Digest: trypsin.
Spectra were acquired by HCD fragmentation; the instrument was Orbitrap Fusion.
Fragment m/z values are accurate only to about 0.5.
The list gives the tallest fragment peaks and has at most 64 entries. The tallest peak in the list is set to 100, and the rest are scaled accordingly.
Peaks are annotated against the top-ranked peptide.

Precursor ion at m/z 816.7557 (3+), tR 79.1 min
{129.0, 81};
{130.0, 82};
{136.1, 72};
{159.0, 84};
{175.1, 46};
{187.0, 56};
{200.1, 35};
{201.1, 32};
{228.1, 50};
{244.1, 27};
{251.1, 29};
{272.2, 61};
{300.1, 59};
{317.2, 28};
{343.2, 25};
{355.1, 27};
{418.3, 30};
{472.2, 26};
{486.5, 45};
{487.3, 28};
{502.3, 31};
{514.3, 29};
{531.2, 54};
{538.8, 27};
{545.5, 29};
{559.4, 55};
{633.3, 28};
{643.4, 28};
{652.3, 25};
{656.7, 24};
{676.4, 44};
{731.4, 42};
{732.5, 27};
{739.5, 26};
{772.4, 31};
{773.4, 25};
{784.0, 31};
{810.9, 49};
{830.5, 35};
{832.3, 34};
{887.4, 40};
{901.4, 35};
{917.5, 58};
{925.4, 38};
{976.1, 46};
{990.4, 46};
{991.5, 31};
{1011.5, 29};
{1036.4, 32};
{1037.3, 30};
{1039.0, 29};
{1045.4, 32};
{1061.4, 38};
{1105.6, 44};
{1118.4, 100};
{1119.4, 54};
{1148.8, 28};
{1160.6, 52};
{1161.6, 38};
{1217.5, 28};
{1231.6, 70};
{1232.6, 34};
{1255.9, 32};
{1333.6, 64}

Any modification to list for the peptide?
Nope.

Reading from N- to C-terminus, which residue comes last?
Lysine, K.

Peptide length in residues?
Number of residues: 24.

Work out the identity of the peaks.
  317.2 y(3)
  418.3 y(4)
  731.4 y(7)
  830.5 y(8)
  917.5 y(9)
  1160.6 y(11)
  1231.6 y(12)
  272.2 b(2)
  502.3 b(4)
  832.3 b(7)
  990.4 b(9)
  1061.4 b(10)
  1118.4 b(11)
  1217.5 b(12)
  514.3 y(5)-NH3
  244.1 a(2)
  343.2 a(3)
  129.0 a(1) or y(1)-H2O
  810.9 parent-H2O^3+
  159.0 imm. W
  991.5 b(9) isotope
  1119.4 b(11) isotope
  1161.6 y(11) isotope
  1232.6 y(12) isotope

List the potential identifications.
RDVMGSWSAAGVADQSVTVLTGIK [very strong, 99%]

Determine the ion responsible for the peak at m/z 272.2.
m/z 272.2 is identified as b(2), representing the first 2 residues (RD), charge 1+.